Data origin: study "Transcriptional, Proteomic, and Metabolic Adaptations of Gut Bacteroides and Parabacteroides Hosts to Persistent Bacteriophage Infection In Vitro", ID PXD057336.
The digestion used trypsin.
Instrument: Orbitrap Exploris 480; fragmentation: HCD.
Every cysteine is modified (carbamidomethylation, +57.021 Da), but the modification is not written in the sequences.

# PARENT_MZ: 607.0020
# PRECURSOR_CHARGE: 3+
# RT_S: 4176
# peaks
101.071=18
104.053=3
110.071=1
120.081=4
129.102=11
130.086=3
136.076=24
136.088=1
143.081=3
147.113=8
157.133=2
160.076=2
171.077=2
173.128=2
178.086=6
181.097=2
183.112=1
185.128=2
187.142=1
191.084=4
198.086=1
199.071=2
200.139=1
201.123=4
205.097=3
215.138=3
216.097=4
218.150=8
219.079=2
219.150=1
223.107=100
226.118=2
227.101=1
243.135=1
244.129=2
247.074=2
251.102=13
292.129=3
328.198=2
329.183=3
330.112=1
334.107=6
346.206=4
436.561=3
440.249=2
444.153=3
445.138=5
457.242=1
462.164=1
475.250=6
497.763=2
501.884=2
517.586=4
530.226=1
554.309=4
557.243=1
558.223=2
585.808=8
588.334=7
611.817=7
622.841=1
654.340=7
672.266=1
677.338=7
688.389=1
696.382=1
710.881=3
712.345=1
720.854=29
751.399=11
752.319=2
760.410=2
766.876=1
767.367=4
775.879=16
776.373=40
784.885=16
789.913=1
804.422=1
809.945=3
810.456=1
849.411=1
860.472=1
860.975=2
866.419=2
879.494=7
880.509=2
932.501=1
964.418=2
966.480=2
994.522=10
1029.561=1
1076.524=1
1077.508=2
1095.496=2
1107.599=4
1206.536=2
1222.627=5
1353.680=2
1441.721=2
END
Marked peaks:
147.113 y1 +K
218.150 y2 +A
804.422 y8
932.501 y9 +K
622.841 y12²⁺ +VVN
696.382 y13²⁺ +F
760.410 y14²⁺ +Q
809.945 y15²⁺ +V
860.472 y16²⁺ +T
201.123 b2 +VT
129.102 y1-H2O
130.086 y1-NH3
200.139 y2-H2O
751.399 y14-H2O²⁺
183.112 b2-H2O
585.808 b11-NH3²⁺
173.128 a2
101.071 Q immonium
120.081 F immonium
860.975 y16²⁺ iso1
Best candidate: VTVQFVVNKDGSIVDAK 90%
Mods: none; Precursor mass error: -2.5 ppm; Explained intensity: 18%; Backbone bonds with an ion: 9 of 16; Precursor neutral mass: 1817.984 Da
Likely co-fragmented peptide: SYQSMDIDKYIEQAK (3+), giving b2 251.102, y3 346.206, y4 475.250, y5 588.334, y7 879.494, y8 994.522, y9 1107.599, y10 1222.627, y11 1353.680